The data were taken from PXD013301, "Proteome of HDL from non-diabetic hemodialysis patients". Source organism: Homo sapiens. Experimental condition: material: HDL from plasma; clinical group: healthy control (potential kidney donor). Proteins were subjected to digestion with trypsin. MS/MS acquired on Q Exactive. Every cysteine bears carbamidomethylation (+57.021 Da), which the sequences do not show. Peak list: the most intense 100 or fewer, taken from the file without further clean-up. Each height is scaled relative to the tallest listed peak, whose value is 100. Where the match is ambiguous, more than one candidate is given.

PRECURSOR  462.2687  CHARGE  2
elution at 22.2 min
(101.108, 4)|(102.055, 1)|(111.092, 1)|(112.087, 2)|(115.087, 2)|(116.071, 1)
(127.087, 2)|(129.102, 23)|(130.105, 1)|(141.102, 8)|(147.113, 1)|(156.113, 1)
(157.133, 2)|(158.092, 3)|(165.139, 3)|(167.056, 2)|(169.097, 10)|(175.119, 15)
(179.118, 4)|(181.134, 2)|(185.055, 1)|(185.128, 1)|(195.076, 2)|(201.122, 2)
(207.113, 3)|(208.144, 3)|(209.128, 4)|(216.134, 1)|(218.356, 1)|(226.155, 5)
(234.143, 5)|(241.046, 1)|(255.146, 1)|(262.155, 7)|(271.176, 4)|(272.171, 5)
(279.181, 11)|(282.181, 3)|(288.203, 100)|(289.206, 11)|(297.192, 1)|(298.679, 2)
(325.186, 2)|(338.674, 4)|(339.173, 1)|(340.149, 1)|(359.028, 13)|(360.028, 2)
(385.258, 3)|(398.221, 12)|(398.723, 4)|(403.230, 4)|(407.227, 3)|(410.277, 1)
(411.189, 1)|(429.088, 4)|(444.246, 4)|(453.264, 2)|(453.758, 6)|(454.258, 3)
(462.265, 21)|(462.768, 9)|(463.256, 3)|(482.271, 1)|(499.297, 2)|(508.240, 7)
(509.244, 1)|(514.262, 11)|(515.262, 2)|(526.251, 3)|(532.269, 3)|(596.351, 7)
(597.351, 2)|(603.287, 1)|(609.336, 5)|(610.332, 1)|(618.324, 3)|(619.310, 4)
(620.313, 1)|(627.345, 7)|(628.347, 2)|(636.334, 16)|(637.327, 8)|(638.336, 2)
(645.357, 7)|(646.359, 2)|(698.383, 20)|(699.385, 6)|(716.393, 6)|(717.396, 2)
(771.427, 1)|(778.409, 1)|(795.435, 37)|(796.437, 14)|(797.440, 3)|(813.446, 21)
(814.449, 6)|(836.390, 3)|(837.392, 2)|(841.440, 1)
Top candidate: KSGSYLIR - fairly confident, 95%
PTMs: none
Molecular formula: C41H70N12O12
Monoisotopic mass: 922.5236 Da
Precursor error: -0.8 ppm
Bonds covered: 4 of 7
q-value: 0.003
From protein: Ras GTPase-activating protein 1 (RASA1, P20936)
Protein's organism: Homo sapiens
Residues whose order the peaks leave open: G3-L6
Assigned peaks: y2 = 288.203; y7 = 795.435; b6 = 636.334; y1 = 175.119; y7 M+1 = 796.437; y7++ = 398.221; y2 M+1 = 289.206; prec-NH3++ = 453.758; b6-NH3 = 619.310; y7++ M+1 = 398.723; a1 = 101.108; y2-NH3 = 271.176; b6-H2O = 618.324; y1-NH3 = 158.092; y7 M+2 = 797.440; prec-NH3++ M+1 = 454.258; prec-H2O++ = 453.264; imm. R-NH3 = 112.087; b3-H2O = 255.146; b2 = 216.134; b6-NH3 M+1 = 620.313; y7-NH3 = 778.409